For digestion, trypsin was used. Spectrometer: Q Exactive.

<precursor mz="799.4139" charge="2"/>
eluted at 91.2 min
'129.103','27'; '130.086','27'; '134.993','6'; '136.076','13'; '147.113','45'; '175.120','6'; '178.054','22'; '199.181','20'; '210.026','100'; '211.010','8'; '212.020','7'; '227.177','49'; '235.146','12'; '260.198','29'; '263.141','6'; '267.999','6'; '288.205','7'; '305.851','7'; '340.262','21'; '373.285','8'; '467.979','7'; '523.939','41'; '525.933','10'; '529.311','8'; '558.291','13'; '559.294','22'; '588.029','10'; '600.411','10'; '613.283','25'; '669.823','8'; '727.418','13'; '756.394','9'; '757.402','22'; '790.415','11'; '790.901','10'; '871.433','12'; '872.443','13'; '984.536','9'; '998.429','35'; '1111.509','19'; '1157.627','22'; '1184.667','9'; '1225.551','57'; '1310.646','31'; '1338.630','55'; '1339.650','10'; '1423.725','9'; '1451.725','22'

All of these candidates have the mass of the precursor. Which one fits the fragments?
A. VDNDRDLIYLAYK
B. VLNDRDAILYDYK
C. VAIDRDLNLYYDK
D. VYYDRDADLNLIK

Answer: D
The number of matched b and y ions is 2 for A, 2 for B, 2 for C and 13 for D.

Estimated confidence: 99%
Peaks accounted for: 147.113 y1; 260.198 y2; 373.285 y3; 600.411 y5; 529.311 y9++; 263.141 b2; 998.429 b8; 1111.509 b9; 1225.551 b10; 613.283 b10++; 1338.630 b11; 669.823 b11++; 1451.725 b12; 129.103 y1-H2O; 130.086 y1-NH3; 235.146 a2; 1310.646 a11; 1423.725 a12; 790.415 prec-H2O++; 790.901 prec-NH3++; 199.181 int LI-CO; 227.177 int LI; 136.076 Imm-Y